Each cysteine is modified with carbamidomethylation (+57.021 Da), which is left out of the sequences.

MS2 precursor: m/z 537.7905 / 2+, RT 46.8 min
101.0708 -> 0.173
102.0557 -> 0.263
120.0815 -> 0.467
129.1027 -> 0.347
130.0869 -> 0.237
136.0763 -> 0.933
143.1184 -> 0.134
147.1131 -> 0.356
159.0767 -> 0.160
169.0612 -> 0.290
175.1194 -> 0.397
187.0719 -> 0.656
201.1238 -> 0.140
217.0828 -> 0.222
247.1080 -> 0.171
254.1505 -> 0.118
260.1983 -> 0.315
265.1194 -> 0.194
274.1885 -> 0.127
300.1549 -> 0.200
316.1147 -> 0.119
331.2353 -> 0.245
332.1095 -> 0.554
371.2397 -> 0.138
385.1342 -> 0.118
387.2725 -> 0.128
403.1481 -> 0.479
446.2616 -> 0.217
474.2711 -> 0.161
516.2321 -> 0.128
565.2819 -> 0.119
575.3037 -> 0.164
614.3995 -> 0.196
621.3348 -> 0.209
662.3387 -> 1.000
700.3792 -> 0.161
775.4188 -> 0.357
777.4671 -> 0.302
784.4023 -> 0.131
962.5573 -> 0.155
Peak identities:
147.1131  y1
260.1983  y2
331.2353  y3
446.2616  y4
575.3037  y5
662.3387  y6
775.4188  y7
187.0719  b2
300.1549  b3
129.1027  y1-H2O
130.0869  y1-NH3
169.0612  b2-H2O
102.0557  a1
159.0767  a2
201.1238  int. LS
217.0828  int. SE
316.1147  int. EDA
332.1095  int. SED
403.1481  int. SEDA
Hits:
- EGLLSEDALK (99%)
Modifications: none; Calculated monoisotopic mass: 1073.5605 Da; Precursor mass error: +5.6 ppm; Explained intensity: 58%; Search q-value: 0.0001; Measured neutral mass: 1073.566 Da; Stretches of unproven order: E1-G2

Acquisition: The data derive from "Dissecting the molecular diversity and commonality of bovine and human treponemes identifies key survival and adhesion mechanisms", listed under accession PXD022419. The sample: organism: Treponema sp. T19; material: cell pellet. Cleaved with trypsin. Measurements were performed with Q Exactive as the instrument.